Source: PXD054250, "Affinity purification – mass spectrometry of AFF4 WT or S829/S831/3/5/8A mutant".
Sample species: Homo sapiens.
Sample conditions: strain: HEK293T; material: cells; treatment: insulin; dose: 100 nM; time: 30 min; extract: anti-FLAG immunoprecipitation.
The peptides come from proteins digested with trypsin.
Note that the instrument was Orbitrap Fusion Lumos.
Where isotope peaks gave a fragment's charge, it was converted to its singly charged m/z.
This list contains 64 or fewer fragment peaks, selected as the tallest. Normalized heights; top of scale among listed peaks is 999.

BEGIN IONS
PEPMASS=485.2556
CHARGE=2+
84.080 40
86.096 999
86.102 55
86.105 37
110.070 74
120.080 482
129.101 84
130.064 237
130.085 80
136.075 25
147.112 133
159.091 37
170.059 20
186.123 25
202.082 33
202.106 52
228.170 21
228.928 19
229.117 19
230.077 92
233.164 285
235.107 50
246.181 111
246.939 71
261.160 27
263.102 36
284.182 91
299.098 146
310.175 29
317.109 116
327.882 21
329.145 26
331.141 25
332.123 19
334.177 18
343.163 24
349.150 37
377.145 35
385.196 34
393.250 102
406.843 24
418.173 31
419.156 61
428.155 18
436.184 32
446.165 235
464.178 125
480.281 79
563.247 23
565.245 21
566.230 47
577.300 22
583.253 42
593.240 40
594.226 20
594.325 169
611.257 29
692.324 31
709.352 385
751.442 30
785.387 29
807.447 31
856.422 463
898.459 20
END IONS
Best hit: ALKM(ox)SP(ox)YK, 30%
Peaks accounted for: 147.112 y1, 310.175 y2, 329.145 y5^2, 785.387 y6, 898.459 y7, 129.101 y1-H2O, 130.085 y1-NH3, 84.080 immonium K-NH3, 86.096 immonium L/I, 136.075 immonium Y